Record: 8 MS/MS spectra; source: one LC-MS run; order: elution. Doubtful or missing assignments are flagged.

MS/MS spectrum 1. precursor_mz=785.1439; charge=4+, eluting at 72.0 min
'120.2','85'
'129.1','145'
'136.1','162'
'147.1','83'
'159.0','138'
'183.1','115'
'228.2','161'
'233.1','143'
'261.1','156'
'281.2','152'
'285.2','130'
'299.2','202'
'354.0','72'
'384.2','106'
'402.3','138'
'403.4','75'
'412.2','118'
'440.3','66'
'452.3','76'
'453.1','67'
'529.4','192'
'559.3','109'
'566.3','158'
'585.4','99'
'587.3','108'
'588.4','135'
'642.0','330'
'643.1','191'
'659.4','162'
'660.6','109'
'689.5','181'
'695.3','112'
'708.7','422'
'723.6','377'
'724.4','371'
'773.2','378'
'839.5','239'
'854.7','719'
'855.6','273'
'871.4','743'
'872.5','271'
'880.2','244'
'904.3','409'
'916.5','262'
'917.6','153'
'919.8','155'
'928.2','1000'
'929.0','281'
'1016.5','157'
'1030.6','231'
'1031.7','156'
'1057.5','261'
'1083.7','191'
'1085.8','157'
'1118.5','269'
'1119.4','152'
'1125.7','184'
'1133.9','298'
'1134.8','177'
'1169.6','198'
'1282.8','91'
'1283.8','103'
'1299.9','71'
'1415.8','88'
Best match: M[Oxidation]HPALSAFPSNIFYEGSLQNGVTAADRVK via the M+1 peak
Estimated probability: 95%
Elemental formula: C139H214N38O43S
Theoretical neutral mass: 3135.5448 Da
Explained intensity: 51%
Cleavages seen: 14 of 28
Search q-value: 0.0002
Annotation:
120.2 F immonium
129.1 y1-H2O+
136.1 Y immonium
147.1 y1+
228.2 y2-H2O+
285.2 b2+
402.3 y3+
566.3 b5+
585.4 b11++
588.4 y5+
642.0 b12++
659.4 y6+
708.7 y14++
773.2 y15++
854.7 y16++
871.4 b8+
872.5 b8+ isotope
916.5 y9+
917.6 y9+ isotope
928.2 y17++
1030.6 y10+
1031.7 y10+ isotope
1133.9 y21++
1169.6 b11+
1282.8 b12+
1415.8 y14+

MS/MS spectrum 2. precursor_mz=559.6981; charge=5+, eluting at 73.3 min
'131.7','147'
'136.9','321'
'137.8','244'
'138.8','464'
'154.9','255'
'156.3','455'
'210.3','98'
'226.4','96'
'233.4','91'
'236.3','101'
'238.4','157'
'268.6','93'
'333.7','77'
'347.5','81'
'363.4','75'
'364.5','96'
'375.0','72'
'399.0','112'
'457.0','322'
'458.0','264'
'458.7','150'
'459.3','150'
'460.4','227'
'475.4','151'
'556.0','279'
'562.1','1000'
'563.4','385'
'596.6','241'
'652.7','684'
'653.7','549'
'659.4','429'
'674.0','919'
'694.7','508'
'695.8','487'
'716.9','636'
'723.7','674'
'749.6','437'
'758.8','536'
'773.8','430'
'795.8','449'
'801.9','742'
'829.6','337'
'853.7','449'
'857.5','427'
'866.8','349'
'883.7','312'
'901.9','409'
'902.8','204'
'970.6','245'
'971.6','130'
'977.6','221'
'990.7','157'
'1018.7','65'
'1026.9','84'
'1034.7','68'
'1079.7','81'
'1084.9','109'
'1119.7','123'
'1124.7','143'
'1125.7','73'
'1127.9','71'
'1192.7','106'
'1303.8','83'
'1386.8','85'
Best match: YTKFSDSYASVIKALEHSALAINHK via the M+1 peak
Estimated probability: 60%
Also possible: another sequence or form 40%
Annotation:
556.0 prec-H2O^5
652.7 y12++
716.9 y13++
829.6 b7+
853.7 y8+
901.9 y17++
990.7 y9+
1026.9 y19++
1119.7 y10+
1127.9 y21++
1303.8 y12+

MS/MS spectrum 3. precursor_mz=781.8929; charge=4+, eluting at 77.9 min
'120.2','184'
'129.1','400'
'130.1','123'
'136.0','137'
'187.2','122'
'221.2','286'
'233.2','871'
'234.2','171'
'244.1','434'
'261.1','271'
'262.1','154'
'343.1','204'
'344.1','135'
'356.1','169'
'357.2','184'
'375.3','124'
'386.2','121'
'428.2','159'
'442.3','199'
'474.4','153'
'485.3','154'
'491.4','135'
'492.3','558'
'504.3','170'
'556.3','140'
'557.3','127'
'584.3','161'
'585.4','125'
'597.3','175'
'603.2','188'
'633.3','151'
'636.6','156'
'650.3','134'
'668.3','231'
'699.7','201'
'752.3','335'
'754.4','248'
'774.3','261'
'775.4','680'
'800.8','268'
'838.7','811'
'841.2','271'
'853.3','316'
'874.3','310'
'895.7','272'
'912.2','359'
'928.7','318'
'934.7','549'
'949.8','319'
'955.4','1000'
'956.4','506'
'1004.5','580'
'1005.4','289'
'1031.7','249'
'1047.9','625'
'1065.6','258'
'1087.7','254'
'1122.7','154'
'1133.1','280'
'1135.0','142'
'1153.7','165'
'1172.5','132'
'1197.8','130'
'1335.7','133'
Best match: LFNEVQEKAIEEQMVAAKDVVMEPTM[Oxidation]K via the M+1 peak
Estimated probability: 95%
Elemental formula: C135H223N33O45S3
Theoretical neutral mass: 3122.5338 Da
Explained intensity: 40%
Cleavages seen: 13 of 26
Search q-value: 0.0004
Annotation:
120.2 F immonium
129.1 y1-H2O+
233.2 a2+
261.1 b2+
357.2 b3-H2O+
375.3 b3+
492.3 y4+
504.3 b4+
597.3 y10++
603.2 b5+ or y5-H2O+
668.3 y12++
752.3 y6+
841.2 y22+++
874.3 y23+++
912.2 y16++
955.4 y25+++
1004.5 y26+++
1065.6 y9+
1087.7 b19++
1172.5 b10+
1335.7 y12+

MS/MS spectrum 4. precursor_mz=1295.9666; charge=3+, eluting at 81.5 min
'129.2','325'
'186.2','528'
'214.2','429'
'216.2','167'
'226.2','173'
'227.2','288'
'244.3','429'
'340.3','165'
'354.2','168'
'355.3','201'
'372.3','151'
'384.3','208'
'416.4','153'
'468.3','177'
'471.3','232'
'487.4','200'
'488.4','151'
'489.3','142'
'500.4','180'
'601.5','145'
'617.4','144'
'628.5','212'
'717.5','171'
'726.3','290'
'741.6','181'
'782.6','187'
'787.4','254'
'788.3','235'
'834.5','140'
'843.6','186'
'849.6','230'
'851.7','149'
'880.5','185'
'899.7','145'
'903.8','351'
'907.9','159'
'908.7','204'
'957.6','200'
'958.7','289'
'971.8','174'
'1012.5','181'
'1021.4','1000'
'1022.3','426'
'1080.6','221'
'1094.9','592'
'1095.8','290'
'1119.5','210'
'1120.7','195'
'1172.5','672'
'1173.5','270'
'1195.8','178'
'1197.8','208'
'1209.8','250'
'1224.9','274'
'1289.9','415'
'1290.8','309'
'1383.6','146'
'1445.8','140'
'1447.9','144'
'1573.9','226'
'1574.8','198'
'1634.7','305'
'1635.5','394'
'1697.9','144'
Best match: NVSTSKPEFEFTTLDFPELQGAENNMSEIQKQPK via the M+2 peak
Estimated probability: 90%
Elemental formula: C170H263N43O59S
Theoretical neutral mass: 3882.8622 Da
Explained intensity: 47%
Cleavages seen: 16 of 33
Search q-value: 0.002
Annotation:
129.2 y1-H2O+
186.2 a2+
214.2 b2+
226.2 y2-H2O+
227.2 y2-NH3+
244.3 y2+
354.2 y3-H2O+
355.3 y3-NH3+
372.3 y3+
384.3 b4-H2O+
471.3 b5-H2O+
500.4 y4+
617.4 b6+
628.5 y5+
741.6 y6+
787.4 y14++
843.6 b8+
851.7 y15++
957.6 y8+
1021.4 y18++
1094.9 y19++
1119.5 b10+
1383.6 y24++
1445.8 y12+
1447.9 y25++
1573.9 y14+
1574.8 y14+ isotope
1634.7 y28++

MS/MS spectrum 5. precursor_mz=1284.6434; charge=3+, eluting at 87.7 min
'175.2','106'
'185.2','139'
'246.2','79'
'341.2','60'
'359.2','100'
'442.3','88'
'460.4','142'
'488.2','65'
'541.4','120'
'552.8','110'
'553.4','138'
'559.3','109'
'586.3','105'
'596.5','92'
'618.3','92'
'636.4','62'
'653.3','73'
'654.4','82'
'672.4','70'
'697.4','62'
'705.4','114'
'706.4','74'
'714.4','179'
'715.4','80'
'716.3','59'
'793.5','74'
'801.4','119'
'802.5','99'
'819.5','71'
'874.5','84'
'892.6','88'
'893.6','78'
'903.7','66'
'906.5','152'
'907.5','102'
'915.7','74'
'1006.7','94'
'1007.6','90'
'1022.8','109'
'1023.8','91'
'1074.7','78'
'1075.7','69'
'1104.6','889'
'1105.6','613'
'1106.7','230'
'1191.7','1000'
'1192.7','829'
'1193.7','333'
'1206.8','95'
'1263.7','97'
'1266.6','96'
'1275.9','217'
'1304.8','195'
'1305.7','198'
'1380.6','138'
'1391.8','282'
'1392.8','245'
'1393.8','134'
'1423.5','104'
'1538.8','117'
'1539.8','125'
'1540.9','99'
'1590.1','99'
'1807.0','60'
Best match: VISGTTLGYLSPKDMNQPSSSFFSISPTSNSSATIAR via the M+3 peak
Estimated probability: 95%
Elemental formula: C167H266N44O58S
Theoretical neutral mass: 3847.8938 Da
Explained intensity: 70%
Cleavages seen: 19 of 36
Annotation:
175.2 y1+
185.2 a2+
246.2 y2+
341.2 y3-H2O+
359.2 y3+
442.3 y4-H2O+
460.4 y4+
541.4 b6-H2O+
552.8 y11++
559.3 b6+
596.5 y12++
618.3 y6+
654.4 b7-H2O+
672.4 b7+
705.4 y7+
801.4 y8-H2O+
819.5 y8+
874.5 b9-H2O+
892.6 b9+
903.7 b17++
906.5 y9+
907.5 y9+ isotope
1007.6 y10+
1022.8 y20++
1074.7 b11-H2O+
1104.6 y11+
1105.6 y11+ isotope
1191.7 y12+
1192.7 y12+ isotope
1266.6 y24++
1304.8 y13+
1305.7 y13+ isotope
1391.8 y14+
1392.8 y14+ isotope
1538.8 y15+
1539.8 y15+ isotope

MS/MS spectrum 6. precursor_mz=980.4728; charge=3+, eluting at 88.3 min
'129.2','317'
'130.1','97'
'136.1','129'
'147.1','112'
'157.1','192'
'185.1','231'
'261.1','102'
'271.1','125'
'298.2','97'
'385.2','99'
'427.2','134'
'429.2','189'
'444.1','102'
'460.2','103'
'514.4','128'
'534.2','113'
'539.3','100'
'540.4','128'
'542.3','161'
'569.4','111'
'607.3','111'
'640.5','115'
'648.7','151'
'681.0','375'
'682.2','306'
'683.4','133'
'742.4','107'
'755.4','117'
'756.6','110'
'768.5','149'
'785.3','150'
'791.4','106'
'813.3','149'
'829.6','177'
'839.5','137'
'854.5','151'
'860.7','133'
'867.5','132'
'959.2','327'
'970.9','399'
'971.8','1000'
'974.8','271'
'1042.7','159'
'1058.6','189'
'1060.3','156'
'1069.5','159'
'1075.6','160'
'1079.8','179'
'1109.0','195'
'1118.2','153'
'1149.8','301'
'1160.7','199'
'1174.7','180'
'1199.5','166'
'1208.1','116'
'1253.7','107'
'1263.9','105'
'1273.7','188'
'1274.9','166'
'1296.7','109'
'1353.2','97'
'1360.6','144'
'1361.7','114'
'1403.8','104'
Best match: ALEDLVDFKELFSAPGHTEESM[Oxidation]TIDK via the M+1 peak
Estimated probability: 90%
Elemental formula: C129H200N30O46S
Theoretical neutral mass: 2937.3954 Da
Explained intensity: 29%
Cleavages seen: 10 of 25
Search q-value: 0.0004
Annotation:
129.2 y1-H2O+
147.1 y1+
157.1 a2+
185.1 b2+
429.2 b4+
542.3 b5+
681.0 y12++
829.6 b15-H2O++
839.5 y7+
1069.5 y9+
1149.8 y20++
1160.7 b10+
1273.7 b11+
1274.9 b11+ isotope
1360.6 y12+
1361.7 y12+ isotope

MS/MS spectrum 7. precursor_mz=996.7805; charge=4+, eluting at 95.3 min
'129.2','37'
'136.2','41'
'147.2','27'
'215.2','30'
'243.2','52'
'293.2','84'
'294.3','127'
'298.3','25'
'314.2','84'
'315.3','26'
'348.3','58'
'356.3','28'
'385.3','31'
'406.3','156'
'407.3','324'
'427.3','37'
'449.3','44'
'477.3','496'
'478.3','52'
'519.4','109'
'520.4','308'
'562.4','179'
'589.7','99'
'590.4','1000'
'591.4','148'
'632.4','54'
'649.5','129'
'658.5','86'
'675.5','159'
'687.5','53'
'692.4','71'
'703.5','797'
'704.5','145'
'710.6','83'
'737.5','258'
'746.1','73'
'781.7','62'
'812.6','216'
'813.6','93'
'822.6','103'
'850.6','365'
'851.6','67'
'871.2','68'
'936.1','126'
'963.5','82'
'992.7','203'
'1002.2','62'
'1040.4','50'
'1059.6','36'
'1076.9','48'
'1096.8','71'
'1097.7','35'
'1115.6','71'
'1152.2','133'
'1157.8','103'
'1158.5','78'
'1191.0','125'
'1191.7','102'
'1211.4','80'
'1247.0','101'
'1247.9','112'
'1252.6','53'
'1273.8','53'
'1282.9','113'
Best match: LEAVVKDLIDEGHAATQLVNQLHDVVVENNLSDKQK via the M+2 peak
Estimated probability: 75%
Also possible: another sequence or form 25%
Annotation:
147.2 y1+
215.2 a2+
243.2 b2+
314.2 b3+
710.6 b13++
737.5 b7-H2O+
746.1 b14++
850.6 b8-H2O+
851.6 b8-H2O+ isotope
963.5 b9-H2O+
1002.2 b19++
1157.8 y31+++
1191.0 y32+++
1211.4 y21++
1247.0 y22++

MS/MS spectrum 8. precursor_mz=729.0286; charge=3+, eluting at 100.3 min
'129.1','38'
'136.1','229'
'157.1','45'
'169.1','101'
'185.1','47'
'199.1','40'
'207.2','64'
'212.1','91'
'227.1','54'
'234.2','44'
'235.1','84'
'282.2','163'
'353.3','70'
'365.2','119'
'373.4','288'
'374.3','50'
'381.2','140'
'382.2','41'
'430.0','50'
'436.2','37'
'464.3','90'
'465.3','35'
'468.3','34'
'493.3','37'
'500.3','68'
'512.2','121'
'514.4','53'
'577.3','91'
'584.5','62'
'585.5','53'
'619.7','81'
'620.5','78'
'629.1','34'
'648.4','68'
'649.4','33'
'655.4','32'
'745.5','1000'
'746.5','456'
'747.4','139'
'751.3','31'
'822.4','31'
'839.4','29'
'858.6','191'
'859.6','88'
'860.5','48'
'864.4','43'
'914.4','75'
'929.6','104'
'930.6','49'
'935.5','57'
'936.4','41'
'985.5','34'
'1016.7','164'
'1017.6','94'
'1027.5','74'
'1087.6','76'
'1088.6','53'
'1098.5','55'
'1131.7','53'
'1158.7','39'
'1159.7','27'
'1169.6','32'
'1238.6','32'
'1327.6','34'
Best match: YAIC[Glutathione]SALAASALPALVMSK
Estimated probability: 85%
Also possible: another sequence or form 15%
Elemental formula: C94H157N23O30S3
Theoretical neutral mass: 2184.0629 Da
Precursor mass error: +0.5 ppm
Explained intensity: 66%
Cleavages seen: 13 of 18
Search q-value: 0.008
Annotation:
136.1 Y immonium
207.2 a2+
234.2 y2+
235.1 b2+
365.2 y3+
373.4 y7++
430.0 y8++
464.3 y4+
577.3 y5+
619.7 b10-H2O++
648.4 y6+
649.4 y6+ isotope
655.4 b11-H2O++
745.5 y7+
746.5 y7+ isotope
858.6 y8+
859.6 y8+ isotope
914.4 b6+
929.6 y9+
930.6 y9+ isotope
1016.7 y10+
1017.6 y10+ isotope
1027.5 b7+
1087.6 y11+
1088.6 y11+ isotope
1098.5 b8+
1158.7 y12+
1159.7 y12+ isotope
1169.6 b9+
1238.6 b10-H2O+
1327.6 b11+

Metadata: organism=Homo sapiens. The proteins had been digested by trypsin. MS/MS on Orbitrap Fusion, fragmentation by HCD. Fragments were measured at unit resolution, so match them within 0.5 m/z.